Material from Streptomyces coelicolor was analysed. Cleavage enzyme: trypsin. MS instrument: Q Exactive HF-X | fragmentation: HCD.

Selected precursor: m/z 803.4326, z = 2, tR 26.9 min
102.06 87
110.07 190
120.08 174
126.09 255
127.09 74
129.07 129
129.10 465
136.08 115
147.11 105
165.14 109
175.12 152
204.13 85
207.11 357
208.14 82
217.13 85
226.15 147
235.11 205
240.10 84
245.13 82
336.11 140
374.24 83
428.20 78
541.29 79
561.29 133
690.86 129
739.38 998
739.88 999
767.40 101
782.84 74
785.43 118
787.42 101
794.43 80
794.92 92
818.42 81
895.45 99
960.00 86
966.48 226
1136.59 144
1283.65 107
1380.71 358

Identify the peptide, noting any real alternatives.
  KPPFGIAQMGK(+42.01)SFR (confidence 99%)

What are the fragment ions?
[(175.12, "y(1)+"), (895.45, "y(7)+"), (966.48, "y(8)+"), (1136.59, "y(10)+"), (1283.65, "y(11)+"), (1380.71, "y(12)+"), (690.86, "y(12)++"), (739.38, "y(13)++"), (226.15, "b(2)+"), (208.14, "b(2)-H2O+"), (794.43, "parent-H2O++"), (794.92, "parent-NH3++"), (120.08, "imm. F"), (126.09, "imm. K(ac)-NH3"), (739.88, "y(13)++ isotope")]

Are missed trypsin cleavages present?
None present.

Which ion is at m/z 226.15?
The ion b(2)+ accounts for m/z 226.15: the first 2 residues (KP), charge 1+.

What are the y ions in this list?
y1, y7, y8, y10, y11, y12 and y13.

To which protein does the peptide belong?
Glycine--tRNA ligase (glyQS, Q9L2H9), residues 181 to 194.